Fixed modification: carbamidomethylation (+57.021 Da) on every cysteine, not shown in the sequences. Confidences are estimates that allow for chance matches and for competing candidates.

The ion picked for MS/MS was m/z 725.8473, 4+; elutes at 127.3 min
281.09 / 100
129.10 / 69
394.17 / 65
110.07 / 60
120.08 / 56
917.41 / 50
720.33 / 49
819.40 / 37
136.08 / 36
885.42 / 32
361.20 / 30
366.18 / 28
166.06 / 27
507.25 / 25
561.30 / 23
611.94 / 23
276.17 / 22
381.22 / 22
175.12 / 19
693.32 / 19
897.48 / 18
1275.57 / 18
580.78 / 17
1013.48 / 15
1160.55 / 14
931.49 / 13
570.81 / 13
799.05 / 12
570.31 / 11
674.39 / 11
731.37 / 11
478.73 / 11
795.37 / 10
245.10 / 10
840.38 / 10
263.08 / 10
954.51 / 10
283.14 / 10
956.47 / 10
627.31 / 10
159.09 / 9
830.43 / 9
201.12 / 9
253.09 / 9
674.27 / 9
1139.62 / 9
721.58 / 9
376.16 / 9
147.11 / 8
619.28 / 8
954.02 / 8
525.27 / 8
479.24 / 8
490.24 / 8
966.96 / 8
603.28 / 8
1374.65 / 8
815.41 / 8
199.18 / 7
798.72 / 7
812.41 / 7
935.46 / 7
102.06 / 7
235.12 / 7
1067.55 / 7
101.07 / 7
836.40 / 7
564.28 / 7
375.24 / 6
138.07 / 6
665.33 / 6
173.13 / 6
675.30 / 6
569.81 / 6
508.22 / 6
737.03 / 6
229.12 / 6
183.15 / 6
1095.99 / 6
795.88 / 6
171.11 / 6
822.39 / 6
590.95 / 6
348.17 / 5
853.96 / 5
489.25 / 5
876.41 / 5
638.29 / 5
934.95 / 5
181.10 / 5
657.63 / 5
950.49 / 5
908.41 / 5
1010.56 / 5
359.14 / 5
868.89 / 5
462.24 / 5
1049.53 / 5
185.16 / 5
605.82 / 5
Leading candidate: [+27.9949]-HDIIGEFKVPM[+15.9949]NTVDFGHVTEEWR - 0.80 or [+27.9949]-HDIIGEFKVP[+15.9949]MNTVDFGHVTEEWR - 0.05 or another sequence or form - 0.15
Too few site-determining ions to place the modification firmly.
Protein: Synaptotagmin-1 (Syt1, P46096)
Protein positions: 237-260
Matched peaks under the best match:
* 102.06 = immonium E
* 110.07 = immonium H
* 120.08 = immonium F
* 138.07 = a(1)
* 159.09 = immonium W
* 166.06 = b(1)
* 171.11 = internal IG
* 173.13 = internal TV-CO
* 175.12 = y(1)
* 201.12 = internal TV
* 229.12 = internal DI
* 245.10 = internal PM[+15.9949]
* 253.09 = a(2)
* 263.08 = b(2)-H2O
* 276.17 = internal FK
* 281.09 = b(2)
* 359.14 = internal PM[+15.9949]N
* 361.20 = y(2)
* 366.18 = a(3)
* 375.24 = internal FKV
* 376.16 = b(3)-H2O
* 394.17 = b(3)
* 478.73 = y(7)^2
* 489.25 = b(4)-H2O
* 490.24 = y(3)
* 507.25 = b(4)
* 525.27 = b(9)-H2O^2
* 564.28 = b(5)
* 580.78 = y(9)^2
* 611.94 = y(15)^3
* 619.28 = y(4)
* 638.29 = y(10)^2
* 665.33 = a(6)
* 675.30 = b(6)-H2O
* 693.32 = b(6)
* 720.33 = y(5)
* 721.58 = parent-NH3^4
* 795.37 = y(13)^2
* 798.72 = y(20)^3
* 799.05 = y(20)^3 13C
* 819.40 = y(6)
* 822.39 = b(7)-H2O
* 836.40 = y(21)^3
* 840.38 = b(7)
* 868.89 = y(14)^2
* 885.42 = y(15)-CH4SO^2
* 908.41 = y(15)-H2O^2
* 917.41 = y(15)^2
* 934.95 = y(16)-CH4SO^2
* 935.46 = b(16)-H2O^2
* 956.47 = y(7)
* 966.96 = y(16)^2
* 1013.48 = y(8)
* 1049.53 = b(9)-H2O
* 1067.55 = b(9)
* 1160.55 = y(9)
* 1275.57 = y(10)
* 1374.65 = y(11)

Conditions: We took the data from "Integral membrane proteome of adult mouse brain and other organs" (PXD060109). Sample species: Mus musculus. Sample conditions: genotype: wild type; material: forebrain; extract: integral membrane fraction (carbonate-extracted); time: adult. The proteins were cleaved with trypsin.